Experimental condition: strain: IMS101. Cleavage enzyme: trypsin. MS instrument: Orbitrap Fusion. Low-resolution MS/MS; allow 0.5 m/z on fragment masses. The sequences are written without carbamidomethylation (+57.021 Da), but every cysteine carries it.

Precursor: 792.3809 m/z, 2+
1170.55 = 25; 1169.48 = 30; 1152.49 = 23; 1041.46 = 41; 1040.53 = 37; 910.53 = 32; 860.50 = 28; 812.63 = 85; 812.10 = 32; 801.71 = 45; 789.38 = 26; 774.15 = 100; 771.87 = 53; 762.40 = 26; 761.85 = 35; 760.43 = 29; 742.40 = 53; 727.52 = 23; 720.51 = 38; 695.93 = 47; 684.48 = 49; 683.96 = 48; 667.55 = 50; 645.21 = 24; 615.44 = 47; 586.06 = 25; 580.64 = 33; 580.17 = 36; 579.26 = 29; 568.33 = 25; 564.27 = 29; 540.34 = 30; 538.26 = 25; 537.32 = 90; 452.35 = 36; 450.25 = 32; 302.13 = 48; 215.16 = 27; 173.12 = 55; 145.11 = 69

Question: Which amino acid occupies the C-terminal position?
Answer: K, that is, lysine.

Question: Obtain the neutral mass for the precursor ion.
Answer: In daltons, 1582.747, from (m/z − 1.00728) × 2.

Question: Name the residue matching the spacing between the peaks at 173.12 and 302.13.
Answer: The gap amounts to 129.01; the matching residue is glutamate (E) at residue mass 129.04.

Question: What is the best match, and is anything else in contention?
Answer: TAELENNQFSTTTK
P(correct): 99%
Lower-ranked matches: none

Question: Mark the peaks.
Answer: a2 (145.11), b2 (173.12), b3 (302.13), y4 (450.25), y5 (537.32), y5 13C (538.26), y6 (684.48), y7 (812.63), y9 (1040.53), y10-NH3 (1152.49), y10 (1169.48), y10 13C (1170.55)

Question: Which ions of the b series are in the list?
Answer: b2 and b3.